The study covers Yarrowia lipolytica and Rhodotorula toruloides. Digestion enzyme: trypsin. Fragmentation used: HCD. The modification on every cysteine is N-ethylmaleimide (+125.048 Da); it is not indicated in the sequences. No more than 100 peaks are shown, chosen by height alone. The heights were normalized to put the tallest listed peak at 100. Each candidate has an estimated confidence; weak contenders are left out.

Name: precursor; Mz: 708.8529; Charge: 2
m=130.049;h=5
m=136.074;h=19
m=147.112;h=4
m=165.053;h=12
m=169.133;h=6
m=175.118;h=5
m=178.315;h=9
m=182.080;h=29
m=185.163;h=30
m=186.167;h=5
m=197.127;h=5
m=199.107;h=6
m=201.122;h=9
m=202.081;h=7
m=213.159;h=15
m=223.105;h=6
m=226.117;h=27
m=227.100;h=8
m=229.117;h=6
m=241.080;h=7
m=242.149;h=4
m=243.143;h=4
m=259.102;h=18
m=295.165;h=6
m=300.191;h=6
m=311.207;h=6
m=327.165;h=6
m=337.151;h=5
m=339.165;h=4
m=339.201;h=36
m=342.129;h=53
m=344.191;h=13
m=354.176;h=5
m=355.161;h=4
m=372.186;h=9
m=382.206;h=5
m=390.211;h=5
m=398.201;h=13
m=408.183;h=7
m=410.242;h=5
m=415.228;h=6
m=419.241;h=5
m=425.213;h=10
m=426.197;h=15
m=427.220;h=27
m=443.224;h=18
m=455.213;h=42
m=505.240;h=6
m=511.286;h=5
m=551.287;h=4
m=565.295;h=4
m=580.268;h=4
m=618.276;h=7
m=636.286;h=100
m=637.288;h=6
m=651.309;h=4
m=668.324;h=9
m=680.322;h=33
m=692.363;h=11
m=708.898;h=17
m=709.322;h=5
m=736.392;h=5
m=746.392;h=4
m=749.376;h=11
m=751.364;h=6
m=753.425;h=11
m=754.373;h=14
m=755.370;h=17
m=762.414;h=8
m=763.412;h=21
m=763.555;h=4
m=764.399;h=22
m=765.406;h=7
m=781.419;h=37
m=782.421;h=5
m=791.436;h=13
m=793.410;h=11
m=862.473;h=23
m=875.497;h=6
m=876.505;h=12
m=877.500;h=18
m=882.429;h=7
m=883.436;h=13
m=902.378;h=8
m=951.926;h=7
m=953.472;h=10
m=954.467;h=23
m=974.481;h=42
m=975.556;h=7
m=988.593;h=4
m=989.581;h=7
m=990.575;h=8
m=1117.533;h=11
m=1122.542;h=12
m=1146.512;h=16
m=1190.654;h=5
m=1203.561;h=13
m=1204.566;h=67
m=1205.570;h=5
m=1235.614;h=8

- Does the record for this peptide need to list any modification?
  Negative.

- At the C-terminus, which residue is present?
  Y, that is, tyrosine.

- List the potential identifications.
  * SNGLAPQIPEDLY: 99%

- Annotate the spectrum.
  m/z 636.286: y5+
m/z 342.129: internal PED
m/z 455.213: internal IPED
m/z 974.481: y8+
m/z 781.419: b8+
m/z 339.201: internal PQI
m/z 680.322: internal PQIPED
m/z 182.080: y1+
m/z 764.399: b8-NH3+
m/z 763.412: b8-H2O+
m/z 136.074: imm Y
m/z 259.102: b3+
m/z 443.224: b5+
m/z 426.197: b5-NH3+
m/z 344.191: a4+
m/z 1122.542: b11+
m/z 749.376: y6+
m/z 753.425: a8+
m/z 425.213: b5-H2O+
m/z 372.186: b4+
m/z 1235.614: b12+
m/z 765.406: b8-NH3+ isotope
m/z 618.276: y5-H2O+
m/z 202.081: b2+
m/z 295.165: y2+
m/z 415.228: a5+
m/z 637.288: y5+ isotope
m/z 354.176: b4-H2O+
m/z 782.421: b8+ isotope
m/z 651.309: b7-NH3+
m/z 242.149: internal GLA
m/z 355.161: b4-NH3+
m/z 565.295: internal PQIPE

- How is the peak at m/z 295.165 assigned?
  For m/z 295.165, the assignment is y2+: the last 2 residues (LY), charge 1+.

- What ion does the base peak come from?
  The peak at m/z 636.286 is assigned to y5+, which represents the last 5 residues (PEDLY), charge 1+.

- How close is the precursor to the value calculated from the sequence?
  From the calculated m/z, 708.8539, an error of -1.4 ppm follows.

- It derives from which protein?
  FGENESH: predicted gene_15.74 protein (FGENESH: predicted gene_15.74, A0A0K3CQG3, Rhodotorula toruloides), residues 280 to 292 (other genes whose proteins hold it: 2).